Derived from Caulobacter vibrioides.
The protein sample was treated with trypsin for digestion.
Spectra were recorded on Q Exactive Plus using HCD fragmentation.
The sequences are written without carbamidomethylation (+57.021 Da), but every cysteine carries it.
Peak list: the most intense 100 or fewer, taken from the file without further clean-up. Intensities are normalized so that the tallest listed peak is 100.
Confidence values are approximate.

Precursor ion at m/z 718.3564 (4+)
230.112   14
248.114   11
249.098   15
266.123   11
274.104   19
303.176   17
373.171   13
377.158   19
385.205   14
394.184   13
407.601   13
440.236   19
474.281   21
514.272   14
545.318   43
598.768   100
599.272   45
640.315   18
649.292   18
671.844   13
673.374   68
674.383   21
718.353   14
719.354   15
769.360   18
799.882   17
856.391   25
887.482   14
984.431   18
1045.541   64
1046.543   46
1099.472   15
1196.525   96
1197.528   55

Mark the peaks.
y2+ +QR 303.176; y3+ +H 440.236; y5+ +AE 640.315; y6+ +E 769.360; y7+ +S 856.391; y9+ +DQ 1099.472; y10+ +P 1196.525; y10++ 598.768; y11++ +T 649.292; y14++ +SIT 799.882; b2+ +QH 266.123; b3+ +Q 394.184; b2-H2O+ 248.114; b2-NH3+ 249.098; b3-NH3+ 377.158; b11-NH3++ 671.844; p++++ 718.353; y10++ isotope 599.272; y10+ isotope 1197.528

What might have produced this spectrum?
1. QHQFYKVELVSITTPDQSEAEHQR | 0.99

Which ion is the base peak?
m/z 598.768 is assigned as y10++, that is, the last 10 residues (PDQSEAEHQR), charge 2+.

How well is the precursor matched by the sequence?
theoretical_mz=718.3571; error=-1.0 ppm.

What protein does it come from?
Serine--tRNA ligase (serS, B8GX53), residues 333 to 356.

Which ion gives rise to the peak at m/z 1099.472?
m/z 1099.472 represents y9+, namely the last 9 residues (DQSEAEHQR), charge 1+.